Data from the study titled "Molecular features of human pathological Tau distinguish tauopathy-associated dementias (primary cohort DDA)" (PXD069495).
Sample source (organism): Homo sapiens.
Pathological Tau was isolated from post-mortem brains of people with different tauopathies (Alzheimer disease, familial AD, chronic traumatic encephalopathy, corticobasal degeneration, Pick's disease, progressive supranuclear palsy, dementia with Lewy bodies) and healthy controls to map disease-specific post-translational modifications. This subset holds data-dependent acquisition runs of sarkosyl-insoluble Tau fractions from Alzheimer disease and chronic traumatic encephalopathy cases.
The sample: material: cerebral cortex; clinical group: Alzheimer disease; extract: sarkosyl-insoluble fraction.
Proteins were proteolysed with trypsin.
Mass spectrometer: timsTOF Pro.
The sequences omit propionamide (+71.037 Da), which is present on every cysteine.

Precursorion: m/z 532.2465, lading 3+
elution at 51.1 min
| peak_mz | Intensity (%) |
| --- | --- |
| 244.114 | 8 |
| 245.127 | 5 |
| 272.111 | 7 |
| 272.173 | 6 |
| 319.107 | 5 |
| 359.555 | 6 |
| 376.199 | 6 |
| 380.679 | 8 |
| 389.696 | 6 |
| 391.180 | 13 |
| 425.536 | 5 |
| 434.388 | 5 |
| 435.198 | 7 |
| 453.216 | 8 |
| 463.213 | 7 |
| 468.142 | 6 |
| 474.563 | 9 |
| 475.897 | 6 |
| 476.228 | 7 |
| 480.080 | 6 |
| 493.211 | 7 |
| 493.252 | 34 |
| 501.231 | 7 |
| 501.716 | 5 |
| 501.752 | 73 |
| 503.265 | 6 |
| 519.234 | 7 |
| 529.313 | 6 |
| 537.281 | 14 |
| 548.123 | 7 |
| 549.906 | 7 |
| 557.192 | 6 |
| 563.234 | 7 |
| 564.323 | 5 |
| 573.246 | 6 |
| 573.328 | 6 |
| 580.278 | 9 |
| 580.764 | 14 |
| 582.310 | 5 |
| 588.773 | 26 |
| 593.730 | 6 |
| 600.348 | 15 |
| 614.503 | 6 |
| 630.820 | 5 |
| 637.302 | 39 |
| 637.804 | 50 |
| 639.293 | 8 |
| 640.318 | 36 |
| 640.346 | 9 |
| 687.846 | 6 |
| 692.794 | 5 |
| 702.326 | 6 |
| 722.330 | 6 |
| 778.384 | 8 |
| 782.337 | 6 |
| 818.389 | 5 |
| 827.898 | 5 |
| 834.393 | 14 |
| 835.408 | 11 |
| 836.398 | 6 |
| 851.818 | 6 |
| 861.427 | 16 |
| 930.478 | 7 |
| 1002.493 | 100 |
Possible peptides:
  SSFPCPAGHFNGFR (prob. 99%)
PTMs: only the fixed ones; Precursor mass error: +1.9 ppm; Protein match: Galectin-3-binding protein (LGALS3BP, Q08380); Protein's organism: Homo sapiens; Observed mass: 1593.718 Da; Cleavage: one end was not made by the enzyme; Order taken from the database: S1-F3, G8-H9, N11-R14
Ion assignments:
245.127 FP internal
380.679 y6-NH3 2+
453.216 y8 2+
476.228 y4-NH3
493.252 y4
501.752 y9 2+
588.773 y10 2+
637.302 y11 2+
637.804 y11 2+ M+1
640.318 y5
702.326 y12-NH3 2+
834.393 y7
1002.493 y9